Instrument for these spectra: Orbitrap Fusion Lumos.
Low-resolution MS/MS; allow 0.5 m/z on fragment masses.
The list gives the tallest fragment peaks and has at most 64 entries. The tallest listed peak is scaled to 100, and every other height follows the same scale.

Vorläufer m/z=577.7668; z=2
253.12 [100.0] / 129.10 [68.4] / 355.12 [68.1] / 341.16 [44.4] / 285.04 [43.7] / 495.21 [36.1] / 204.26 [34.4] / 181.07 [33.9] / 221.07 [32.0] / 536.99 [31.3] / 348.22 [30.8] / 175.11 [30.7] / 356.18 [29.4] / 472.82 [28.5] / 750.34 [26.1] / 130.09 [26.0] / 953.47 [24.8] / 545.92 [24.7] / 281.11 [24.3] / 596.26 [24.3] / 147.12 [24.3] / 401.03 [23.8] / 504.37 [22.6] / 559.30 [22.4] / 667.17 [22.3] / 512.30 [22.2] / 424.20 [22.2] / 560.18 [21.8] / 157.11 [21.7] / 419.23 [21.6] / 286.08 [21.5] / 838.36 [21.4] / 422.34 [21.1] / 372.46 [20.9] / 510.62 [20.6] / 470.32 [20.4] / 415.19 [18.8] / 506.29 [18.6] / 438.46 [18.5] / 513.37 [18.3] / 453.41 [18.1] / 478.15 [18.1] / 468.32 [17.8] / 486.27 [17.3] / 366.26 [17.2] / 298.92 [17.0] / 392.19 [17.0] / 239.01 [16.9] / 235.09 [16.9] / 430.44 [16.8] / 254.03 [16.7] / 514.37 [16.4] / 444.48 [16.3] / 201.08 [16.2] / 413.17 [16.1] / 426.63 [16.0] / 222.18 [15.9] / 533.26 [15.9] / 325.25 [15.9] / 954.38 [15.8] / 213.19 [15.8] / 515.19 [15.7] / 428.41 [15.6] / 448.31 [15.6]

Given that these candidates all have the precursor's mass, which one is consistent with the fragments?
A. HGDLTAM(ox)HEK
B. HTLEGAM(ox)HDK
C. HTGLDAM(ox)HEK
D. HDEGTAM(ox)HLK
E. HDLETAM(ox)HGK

It's E: HDLETAM(ox)HGK.

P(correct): 0.99
Explained peaks: y1-H2O = 129.10, y1 = 147.12, y2 = 204.26, b2-H2O = 235.09, b2 = 253.12, y3 = 341.16, b3-H2O = 348.22, b3 = 366.26, b4 = 495.21, y5 = 559.30, b5 = 596.26